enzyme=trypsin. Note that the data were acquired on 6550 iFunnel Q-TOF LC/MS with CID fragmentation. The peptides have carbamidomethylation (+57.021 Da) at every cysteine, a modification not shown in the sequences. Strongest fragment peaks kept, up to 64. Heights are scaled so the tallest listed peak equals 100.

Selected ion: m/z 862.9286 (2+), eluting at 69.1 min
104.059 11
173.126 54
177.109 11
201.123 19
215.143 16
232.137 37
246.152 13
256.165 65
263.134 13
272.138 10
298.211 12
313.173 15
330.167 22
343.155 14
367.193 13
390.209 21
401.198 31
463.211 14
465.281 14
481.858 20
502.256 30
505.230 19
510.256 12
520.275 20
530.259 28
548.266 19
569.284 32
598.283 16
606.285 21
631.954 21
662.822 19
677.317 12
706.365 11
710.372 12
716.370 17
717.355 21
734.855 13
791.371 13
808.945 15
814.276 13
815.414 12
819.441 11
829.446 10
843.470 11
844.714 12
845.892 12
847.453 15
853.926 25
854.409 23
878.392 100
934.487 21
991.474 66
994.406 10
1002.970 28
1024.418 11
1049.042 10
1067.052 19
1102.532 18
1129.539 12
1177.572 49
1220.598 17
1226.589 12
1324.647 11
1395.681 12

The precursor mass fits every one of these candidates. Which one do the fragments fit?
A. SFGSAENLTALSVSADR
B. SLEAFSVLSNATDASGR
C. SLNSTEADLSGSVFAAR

Option B, SLEAFSVLSNATDASGR.

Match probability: 99%
Labelled peaks: y2 +GR 232.14, y4 +AS 390.21, y5 +D 505.23, y6 +T 606.29, y7 +A 677.32, y8 +N 791.37, y9 +S 878.39, y10 +L 991.47, y12 +SV 1177.57, y13 +F 1324.65, y13++ 662.82, y14 +A 1395.68, b2 +SL 201.12, b3 +E 330.17, b4 +A 401.20, b5 +F 548.27, b8 +SVL 847.45, b9 +S 934.49, b12 +NAT 1220.60, b5-H2O 530.26, b7-H2O 716.37, b8-H2O 829.45, b11-NH3 1102.53, a2 173.13, a5 520.28, precursor-H2O++ 853.93, precursor-NH3++ 854.41